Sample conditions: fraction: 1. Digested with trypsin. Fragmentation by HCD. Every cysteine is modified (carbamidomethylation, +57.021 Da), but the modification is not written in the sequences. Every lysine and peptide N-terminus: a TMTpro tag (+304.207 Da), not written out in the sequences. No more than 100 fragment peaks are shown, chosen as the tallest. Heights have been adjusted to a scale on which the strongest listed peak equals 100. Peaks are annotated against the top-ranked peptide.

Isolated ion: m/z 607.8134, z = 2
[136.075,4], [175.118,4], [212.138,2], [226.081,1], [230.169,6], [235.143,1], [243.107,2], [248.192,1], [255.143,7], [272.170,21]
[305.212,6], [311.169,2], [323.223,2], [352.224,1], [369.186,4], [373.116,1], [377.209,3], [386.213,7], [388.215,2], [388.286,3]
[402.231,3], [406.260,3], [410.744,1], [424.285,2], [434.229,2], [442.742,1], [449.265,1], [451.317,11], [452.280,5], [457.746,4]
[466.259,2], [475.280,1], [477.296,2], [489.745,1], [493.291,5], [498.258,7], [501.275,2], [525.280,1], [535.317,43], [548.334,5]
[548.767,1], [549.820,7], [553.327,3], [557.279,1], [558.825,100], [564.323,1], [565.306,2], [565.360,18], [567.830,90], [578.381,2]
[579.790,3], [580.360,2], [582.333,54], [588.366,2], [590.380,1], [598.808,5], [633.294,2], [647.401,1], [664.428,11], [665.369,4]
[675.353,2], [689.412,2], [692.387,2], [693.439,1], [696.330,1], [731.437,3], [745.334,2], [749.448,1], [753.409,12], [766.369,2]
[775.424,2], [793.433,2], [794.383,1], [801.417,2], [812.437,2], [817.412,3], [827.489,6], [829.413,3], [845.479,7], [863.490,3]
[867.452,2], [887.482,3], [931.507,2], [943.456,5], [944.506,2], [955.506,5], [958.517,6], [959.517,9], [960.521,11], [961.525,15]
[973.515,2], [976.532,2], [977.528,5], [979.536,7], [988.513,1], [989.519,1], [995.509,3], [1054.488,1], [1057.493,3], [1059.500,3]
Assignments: 558.825 (prec-H3PO4^2), 582.333 (y5), 535.317 (b2-H3PO4), 272.170 (y2), 845.479 (b5-H3PO4), 255.143 (y2-NH3), 386.213 (y3), 305.212 (intact tag), 452.280 (b1), 943.456 (b5), 598.808 (prec-H2O^2), 369.186 (y3-NH3), 175.118 (y1), 665.369 (y6-H3PO4), 829.413 (b4), 731.437 (b4-H3PO4), 424.285 (a1), 565.306 (y5-NH3), 633.294 (b2), 311.169 (internal PVN), 801.417 (a4), 745.334 (y6-H2O)
Leading candidate: FT[+79.9663]PVNPR - confident
PTMs: phosphorylation on T2 | Molecular formula: C46[13C]7H85N12[15N]2O16P | Calculated mass: 1213.6181 Da | Precursor error: -4.8 ppm | Intensity explained: 45% | Bond coverage: 5 of 6 | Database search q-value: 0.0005 | Residues the ladder does not order: P3-V4